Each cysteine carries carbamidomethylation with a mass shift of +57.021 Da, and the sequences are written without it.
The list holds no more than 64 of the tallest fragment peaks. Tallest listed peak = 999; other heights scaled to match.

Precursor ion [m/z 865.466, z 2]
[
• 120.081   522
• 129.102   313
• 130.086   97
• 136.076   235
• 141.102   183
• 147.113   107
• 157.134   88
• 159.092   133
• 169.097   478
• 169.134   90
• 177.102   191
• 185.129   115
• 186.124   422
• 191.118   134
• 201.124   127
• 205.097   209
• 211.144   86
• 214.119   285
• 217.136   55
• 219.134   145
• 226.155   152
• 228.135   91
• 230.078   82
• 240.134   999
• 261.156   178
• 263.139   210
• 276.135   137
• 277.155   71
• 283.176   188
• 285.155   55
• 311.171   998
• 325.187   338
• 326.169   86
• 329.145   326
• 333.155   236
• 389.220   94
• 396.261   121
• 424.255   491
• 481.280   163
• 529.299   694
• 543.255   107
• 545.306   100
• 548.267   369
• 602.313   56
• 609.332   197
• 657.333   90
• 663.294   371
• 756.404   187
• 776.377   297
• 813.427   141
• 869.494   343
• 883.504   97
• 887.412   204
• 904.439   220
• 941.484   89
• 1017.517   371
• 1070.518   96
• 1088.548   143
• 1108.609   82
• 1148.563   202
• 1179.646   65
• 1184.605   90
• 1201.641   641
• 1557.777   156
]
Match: GFQPVQGVQFIPAAAIS (very strong, 98%)
Modifications: none | Formula: C81H124N20O22 | Calculated monoisotopic mass: 1728.9199 Da | Bond coverage: 8 of 16 | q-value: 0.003 | Protein: Lethal giant larvae homologue 2 domain-containing protein (NEMVEDRAFT_v1g85009, A7RKR7) | Position in protein: 574-590 | Protein's organism: Nematostella vectensis | Termini: one end was not made by the enzyme | Order not shown by the fragments: G1-F2, P4-Q6, G7-V8, P12-A15, I16-S17
Ions assigned: 219.134: y2, 529.299: y6, 205.097: b2, 333.155: b3, 657.333: b6, 813.427: b8, 941.484: b9, 1088.548: b10, 1201.641: b11, 201.124: y2-H2O, 1184.605: b11-NH3, 177.102: a2, 214.119: int(AAA), 240.134: int(PAA), 285.155: int(VQG), 311.171: int(PAAA), 325.187: int(QPV), 389.220: int(QFI), 424.255: int(PAAAI), 481.280: int(PVQGV), 609.332: int(PVQGVQ), 120.081: imm. F

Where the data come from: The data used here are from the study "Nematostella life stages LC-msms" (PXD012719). Origin (species): Nematostella vectensis. Protease: trypsin. Instrument = Q Exactive. Fragment m/z values are singly charged equivalents where a charge could be assigned, and as recorded otherwise.